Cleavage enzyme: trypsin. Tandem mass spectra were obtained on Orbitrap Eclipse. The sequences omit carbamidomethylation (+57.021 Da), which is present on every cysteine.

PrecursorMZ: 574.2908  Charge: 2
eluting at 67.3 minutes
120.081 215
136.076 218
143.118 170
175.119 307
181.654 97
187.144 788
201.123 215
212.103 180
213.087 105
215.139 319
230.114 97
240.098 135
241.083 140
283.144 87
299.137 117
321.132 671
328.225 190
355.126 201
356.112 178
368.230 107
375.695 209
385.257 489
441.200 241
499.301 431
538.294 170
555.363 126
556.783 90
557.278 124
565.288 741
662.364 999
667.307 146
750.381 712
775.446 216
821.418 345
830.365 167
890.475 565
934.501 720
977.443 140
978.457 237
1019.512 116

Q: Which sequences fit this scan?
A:
* QEDIYNPLR | 99%

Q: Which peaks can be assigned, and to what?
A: Imm-Y (136.076); y1 (175.119); int NP (212.103); a2 (230.114); b2-H2O (240.098); b2-NH3 (241.083); b3-H2O (355.126); b3-NH3 (356.112); y3-NH3 (368.230); y3 (385.257); y4 (499.301); precursor-H2O^2+ (565.288); y5 (662.364); y6 (775.446); y7 (890.475); y8 (1019.512)
Further peaks fit a co-eluting peptide: TILAPDYVTR, 2+, precursor 574.82. Ions: b2 (215.139); b3 (328.225); y6 (750.381); y7 (821.418); y8 (934.501)